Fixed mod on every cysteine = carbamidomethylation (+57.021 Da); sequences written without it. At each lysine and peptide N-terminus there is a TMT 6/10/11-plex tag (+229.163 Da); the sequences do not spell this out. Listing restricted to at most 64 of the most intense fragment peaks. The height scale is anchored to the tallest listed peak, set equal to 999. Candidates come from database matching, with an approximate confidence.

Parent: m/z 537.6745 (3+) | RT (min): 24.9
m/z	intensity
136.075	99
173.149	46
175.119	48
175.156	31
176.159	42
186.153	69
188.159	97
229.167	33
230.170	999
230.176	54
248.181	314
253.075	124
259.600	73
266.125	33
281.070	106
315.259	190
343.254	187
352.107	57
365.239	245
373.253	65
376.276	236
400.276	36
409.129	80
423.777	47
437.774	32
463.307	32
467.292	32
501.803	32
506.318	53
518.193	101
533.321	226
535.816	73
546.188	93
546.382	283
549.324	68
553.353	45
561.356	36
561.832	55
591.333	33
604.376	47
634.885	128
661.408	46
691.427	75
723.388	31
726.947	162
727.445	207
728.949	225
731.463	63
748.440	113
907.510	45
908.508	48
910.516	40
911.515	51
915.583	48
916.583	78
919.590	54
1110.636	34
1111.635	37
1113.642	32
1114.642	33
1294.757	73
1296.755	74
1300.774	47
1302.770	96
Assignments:
376.276 y1
546.382 y3
661.408 y4
748.440 y5
553.353 y6^2+
634.885 y7^2+
343.254 b1
506.318 b2
533.321 b5^2+
561.832 b6^2+
423.777 b3-17^2+
467.292 b4-17^2+
315.259 a1
723.388 internal-YKSD
136.075 Y immonium
230.170 intact tag
Call: IYKSDGIK (confident)
Mods: only the fixed ones | Elemental formula: C66[13C]12H130N13[15N]3O19 | Intensity explained: 43% | Cleavages seen: 7 of 7 | Measured neutral mass: 1610.002 Da | Residues whose order the peaks leave open: none

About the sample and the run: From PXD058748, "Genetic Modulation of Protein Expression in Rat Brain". The sample comes from Rattus norvegicus. Sample conditions: material: whole brain. Enzyme used for proteolysis: trypsin. The spectra come from Orbitrap Fusion, and fragmentation was by HCD.